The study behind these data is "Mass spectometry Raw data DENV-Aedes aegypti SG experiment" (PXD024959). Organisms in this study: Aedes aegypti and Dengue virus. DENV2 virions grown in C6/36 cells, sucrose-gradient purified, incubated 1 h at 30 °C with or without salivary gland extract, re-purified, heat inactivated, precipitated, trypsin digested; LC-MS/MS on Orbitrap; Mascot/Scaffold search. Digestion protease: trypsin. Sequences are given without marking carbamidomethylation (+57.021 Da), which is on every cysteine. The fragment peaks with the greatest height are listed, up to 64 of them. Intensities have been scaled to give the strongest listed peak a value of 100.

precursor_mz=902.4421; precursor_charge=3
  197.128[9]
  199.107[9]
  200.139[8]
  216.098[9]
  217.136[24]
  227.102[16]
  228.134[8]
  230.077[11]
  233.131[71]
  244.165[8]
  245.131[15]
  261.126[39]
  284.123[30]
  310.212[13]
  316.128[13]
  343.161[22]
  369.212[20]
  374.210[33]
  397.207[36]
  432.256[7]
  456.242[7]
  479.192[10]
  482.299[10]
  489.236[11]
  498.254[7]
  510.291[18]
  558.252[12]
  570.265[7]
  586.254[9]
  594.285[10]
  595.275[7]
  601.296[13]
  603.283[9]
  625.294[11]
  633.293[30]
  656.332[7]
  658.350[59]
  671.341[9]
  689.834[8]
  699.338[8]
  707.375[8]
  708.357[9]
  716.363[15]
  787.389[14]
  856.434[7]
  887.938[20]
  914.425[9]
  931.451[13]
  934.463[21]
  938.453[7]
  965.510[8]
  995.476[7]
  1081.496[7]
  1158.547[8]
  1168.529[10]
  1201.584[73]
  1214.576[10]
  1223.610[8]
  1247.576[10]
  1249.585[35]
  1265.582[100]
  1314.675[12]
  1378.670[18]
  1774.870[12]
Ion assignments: 432.256 [y3]; 658.350 [y5]; 787.389 [y6]; 934.463 [y7]; 1081.496 [y8]; 1168.529 [y9]; 1265.582 [y10]; 633.293 [y10²⁺]; 1378.670 [y11]; 689.834 [y11²⁺]; 1774.870 [y15]; 887.938 [y15²⁺]; 938.453 [y16²⁺]; 995.476 [y17²⁺]; 261.126 [b2]; 374.210 [b3]; 489.236 [b4]; 603.283 [b5]; 716.363 [b6]; 931.451 [b8]; 1214.576 [b11]; 1201.584 [y10-CH4SO]; 1247.576 [y10-H2O]; 601.296 [y10-CH4SO²⁺]; 1314.675 [y11-CH4SO]; 197.128 [b2-CH4SO]; 310.212 [b3-CH4SO]; 586.254 [b5-NH3]; 699.338 [b6-NH3]; 914.425 [b8-NH3]; 233.131 [a2]; 199.107 [internal-TP]; 200.139 [internal-NI-CO]; 216.098 [internal-NT]; 227.102 [internal-PE]; 228.134 [internal-NI]; 230.077 [internal-DN]; 284.123 [internal-PEG]; 343.161 [internal-LDN]; 397.207 [internal-PEGI]; 456.242 [internal-LLDN]; 479.192 [internal-PSM[+15.9949]F]; 510.291 [internal-PEGII]
Top hit: M[+15.9949]LLDNINTPEGIIPSM[+15.9949]FEPEREK (99%)
PTMs: oxidation on M1 and oxidation on M16; Chemical formula: C117H189N29O40S2; Matched intensity: 78%; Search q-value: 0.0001; Residues the ladder does not order: M1-L2, P9-G11, P19-E20, R21-K23